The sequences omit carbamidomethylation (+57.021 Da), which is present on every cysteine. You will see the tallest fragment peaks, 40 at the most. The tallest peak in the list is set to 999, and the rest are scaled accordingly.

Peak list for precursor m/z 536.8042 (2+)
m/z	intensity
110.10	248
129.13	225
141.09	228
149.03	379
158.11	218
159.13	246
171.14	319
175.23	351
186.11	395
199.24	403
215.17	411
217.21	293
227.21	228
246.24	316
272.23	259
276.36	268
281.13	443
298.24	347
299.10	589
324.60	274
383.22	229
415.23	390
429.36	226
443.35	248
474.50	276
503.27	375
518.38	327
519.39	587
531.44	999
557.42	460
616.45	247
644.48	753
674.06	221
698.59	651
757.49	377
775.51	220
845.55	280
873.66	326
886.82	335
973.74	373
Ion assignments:
- y1, 175.23
- y2, 246.24
- y4, 474.50
- y5, 531.44
- y6, 644.48
- y7, 757.49
- y8, 886.82
- y9, 973.74
- b4, 429.36
- b7, 698.59
- b3-H2O, 298.24
- a2, 159.13
Interpretation: VSEILGVEAR [very high, 99%]
Elemental formula: C46H81N13O16; Calculated mass: 1071.5924 Da; Matched intensity: 37%; Cleavages seen: 9 of 9; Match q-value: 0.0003; Protein: MobA-like NTP transferase domain-containing protein (DR_2329, Q9RS00); Protein positions: 296-305; Protein's organism: Deinococcus radiodurans; Neutral mass: 1071.594 Da; Order not fixed by the main ion series: none

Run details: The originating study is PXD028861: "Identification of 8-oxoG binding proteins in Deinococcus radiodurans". The origin of the sample is Deinococcus radiodurans R1 = ATCC 13939 = DSM 20539. Conditions of this sample: strain: R1 (ATCC 13939); material: whole-cell lysate; genotype: wild type; treatment: 8-oxoG-modified RNA bait; medium: TGY; time: harvested at OD600 0.8; extract: RNA affinity pull-down eluate. Proteins were proteolysed with trypsin. For these spectra the fragmentation method was HCD. The fragment scans are low resolution (about ±0.5 m/z).